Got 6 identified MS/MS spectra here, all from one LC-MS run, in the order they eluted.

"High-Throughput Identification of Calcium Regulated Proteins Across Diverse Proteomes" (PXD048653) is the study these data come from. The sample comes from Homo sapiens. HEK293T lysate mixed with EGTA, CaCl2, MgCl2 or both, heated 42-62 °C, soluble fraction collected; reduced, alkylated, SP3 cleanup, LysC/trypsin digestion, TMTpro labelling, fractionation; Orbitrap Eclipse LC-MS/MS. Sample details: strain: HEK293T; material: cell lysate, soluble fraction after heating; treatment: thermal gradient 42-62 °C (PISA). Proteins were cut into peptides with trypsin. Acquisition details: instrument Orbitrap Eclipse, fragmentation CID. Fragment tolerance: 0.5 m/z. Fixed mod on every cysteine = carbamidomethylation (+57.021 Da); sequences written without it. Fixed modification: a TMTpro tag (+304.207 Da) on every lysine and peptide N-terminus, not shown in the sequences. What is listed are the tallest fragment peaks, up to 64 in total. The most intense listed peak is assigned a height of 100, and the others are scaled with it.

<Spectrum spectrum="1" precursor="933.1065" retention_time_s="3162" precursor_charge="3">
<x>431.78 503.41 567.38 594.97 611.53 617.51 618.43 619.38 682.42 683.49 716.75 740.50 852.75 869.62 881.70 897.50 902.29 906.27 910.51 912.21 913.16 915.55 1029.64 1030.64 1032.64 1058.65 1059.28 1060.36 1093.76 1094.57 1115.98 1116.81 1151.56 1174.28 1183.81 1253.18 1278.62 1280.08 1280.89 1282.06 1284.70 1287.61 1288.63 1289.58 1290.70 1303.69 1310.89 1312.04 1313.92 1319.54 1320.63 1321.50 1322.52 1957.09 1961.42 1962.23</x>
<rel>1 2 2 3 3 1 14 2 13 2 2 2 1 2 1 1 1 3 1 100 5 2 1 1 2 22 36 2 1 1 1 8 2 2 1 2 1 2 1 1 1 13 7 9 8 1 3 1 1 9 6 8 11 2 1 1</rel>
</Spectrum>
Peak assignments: 567.38 = b2, 594.97 = y6++, 611.53 = y2, 682.42 = b3, 683.49 = b3 13C, 740.50 = y3, 1032.64 = y5, 1058.65 = y14++, 1174.28 = b16++
Candidate sequences:
1) M(+15.99)DDPTVNWSNERYEECK | 90%
PTMs: oxidation on M1
Chemical formula: C106[13C]14H183N27[15N]4O41S2
Precursor mass error: -0.1 ppm

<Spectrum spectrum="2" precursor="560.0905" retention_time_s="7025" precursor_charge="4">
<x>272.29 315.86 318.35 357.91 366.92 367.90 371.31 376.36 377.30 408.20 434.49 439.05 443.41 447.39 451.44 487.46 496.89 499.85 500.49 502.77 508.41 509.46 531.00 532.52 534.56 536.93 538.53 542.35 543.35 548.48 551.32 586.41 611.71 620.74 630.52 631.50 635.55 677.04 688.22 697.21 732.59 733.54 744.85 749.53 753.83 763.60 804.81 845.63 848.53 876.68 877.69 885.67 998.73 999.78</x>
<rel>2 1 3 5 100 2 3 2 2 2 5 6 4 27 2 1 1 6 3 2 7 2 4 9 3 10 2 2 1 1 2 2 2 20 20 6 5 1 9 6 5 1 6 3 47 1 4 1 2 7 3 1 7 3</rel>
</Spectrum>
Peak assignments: 318.35 = y3++, 366.92 = y4++, 620.74 = y9++, 630.52 = b3, 635.55 = y3, 688.22 = b11-H2O++, 697.21 = b11++, 732.59 = y4, 733.54 = y4 13C, 753.83 = b12++, 804.81 = y13++, 998.73 = b7, 999.78 = b7 13C
Candidate sequences:
1) EPVPSALPPSLIPPSK | 99%
PTMs: only the fixed ones
Chemical formula: C92[13C]14H175N19[15N]4O28
Precursor mass error: +0.0 ppm

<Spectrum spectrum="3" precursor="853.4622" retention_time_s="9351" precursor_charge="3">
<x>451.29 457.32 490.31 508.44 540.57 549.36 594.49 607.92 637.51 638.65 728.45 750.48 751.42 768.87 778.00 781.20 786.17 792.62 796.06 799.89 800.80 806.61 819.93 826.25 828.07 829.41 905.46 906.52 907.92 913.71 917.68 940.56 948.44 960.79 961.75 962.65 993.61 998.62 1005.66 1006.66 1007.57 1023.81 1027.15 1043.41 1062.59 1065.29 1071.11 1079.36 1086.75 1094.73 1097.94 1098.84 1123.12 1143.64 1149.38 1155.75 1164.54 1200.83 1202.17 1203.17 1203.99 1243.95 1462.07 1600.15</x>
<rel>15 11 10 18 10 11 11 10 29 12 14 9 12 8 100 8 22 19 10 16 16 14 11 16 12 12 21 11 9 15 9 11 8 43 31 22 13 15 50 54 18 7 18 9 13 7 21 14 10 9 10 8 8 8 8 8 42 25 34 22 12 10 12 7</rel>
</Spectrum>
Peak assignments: 637.51 = y2, 638.65 = y2 13C, 750.48 = y3, 792.62 = b4, 799.89 = b11++, 960.79 = y5, 1005.66 = b6, 1097.94 = y6, 1098.84 = y6 13C
Candidate sequences:
1) DGWENVPPFDHPLIWK | 95%
PTMs: only the fixed ones
Chemical formula: C110[13C]14H178N24[15N]4O30
Precursor mass error: +1.3 ppm

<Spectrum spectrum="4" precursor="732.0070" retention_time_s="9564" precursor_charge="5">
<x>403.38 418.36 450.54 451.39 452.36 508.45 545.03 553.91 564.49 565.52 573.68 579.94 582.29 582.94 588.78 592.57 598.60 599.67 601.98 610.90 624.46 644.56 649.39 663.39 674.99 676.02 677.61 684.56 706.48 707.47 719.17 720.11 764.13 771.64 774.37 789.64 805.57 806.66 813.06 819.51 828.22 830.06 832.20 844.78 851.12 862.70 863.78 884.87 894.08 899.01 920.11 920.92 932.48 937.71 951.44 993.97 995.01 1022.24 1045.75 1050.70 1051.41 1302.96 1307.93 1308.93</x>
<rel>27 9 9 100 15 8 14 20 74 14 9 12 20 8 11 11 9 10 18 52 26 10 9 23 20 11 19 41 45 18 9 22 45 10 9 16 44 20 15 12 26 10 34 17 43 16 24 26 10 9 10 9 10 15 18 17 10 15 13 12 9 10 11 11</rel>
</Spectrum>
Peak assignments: 451.39 = y1, 452.36 = y1 13C, 564.49 = y2, 565.52 = y2 13C, 592.57 = b3, 610.90 = b10++, 677.61 = y3, 684.56 = b11++, 706.48 = b4, 707.47 = b4 13C, 764.13 = y15+++, 789.64 = y4-NH3, 805.57 = b5, 806.66 = y4, 832.20 = y17+++, 851.12 = y18+++, 862.70 = b6
Candidate sequences:
1) DATNVGDEGGFAPNILENKEGLELLK | 99%
PTMs: only the fixed ones
Chemical formula: C143[13C]21H266N34[15N]6O52
Precursor mass error: +1.6 ppm

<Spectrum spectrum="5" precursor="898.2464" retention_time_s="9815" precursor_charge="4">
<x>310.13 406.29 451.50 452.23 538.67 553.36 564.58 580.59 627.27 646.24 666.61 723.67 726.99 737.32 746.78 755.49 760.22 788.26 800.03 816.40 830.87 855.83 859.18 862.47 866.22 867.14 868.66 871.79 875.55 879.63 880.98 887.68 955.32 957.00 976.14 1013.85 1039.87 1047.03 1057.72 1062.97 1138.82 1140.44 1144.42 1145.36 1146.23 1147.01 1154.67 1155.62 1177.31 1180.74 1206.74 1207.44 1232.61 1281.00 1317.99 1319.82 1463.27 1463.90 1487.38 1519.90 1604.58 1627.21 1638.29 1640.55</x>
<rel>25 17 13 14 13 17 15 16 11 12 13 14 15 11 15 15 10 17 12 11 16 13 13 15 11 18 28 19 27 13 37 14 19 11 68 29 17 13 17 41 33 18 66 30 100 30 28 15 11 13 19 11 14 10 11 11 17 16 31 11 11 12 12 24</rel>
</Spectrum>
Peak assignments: 406.29 = b1, 553.36 = b2, 666.61 = b3, 800.03 = y11++, 868.66 = y4, 1047.03 = b17++, 1146.23 = b19++, 1463.27 = y24++
Candidate sequences:
1) TFIGPGGNMPGYLRPETAQGIFLNFKR | 90%
PTMs: only the fixed ones
Chemical formula: C153[13C]14H259N39[15N]4O42S
Precursor mass error: +1.1 ppm

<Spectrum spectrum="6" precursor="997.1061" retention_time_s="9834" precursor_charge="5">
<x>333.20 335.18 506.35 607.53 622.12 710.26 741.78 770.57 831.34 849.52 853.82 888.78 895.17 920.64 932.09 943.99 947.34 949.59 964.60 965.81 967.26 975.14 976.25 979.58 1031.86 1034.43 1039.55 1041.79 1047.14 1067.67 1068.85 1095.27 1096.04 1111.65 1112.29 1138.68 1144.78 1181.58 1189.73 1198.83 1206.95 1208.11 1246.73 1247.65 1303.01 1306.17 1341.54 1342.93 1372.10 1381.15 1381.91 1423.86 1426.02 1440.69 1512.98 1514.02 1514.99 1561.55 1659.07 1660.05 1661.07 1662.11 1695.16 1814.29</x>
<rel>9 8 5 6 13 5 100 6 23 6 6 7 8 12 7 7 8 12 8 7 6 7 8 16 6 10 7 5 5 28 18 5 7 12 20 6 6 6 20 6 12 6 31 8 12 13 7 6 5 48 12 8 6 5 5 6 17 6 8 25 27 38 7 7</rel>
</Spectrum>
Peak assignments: 506.35 = b2, 710.26 = y10++, 849.52 = b6, 920.64 = b7, 932.09 = y14++, 949.59 = y23+++, 976.25 = b15++, 1067.67 = b8, 1068.85 = b8 13C, 1111.65 = y17++, 1189.73 = b18++, 1303.01 = y21++, 1381.15 = b22++, 1662.11 = y12
Candidate sequences:
1) SNTGGQAFPQCVFDHWQILPGDPFDNSSRPSQVVAETRK | 90%
PTMs: only the fixed ones
Chemical formula: C207[13C]14H336N58[15N]4O67S
Precursor mass error: +1.6 ppm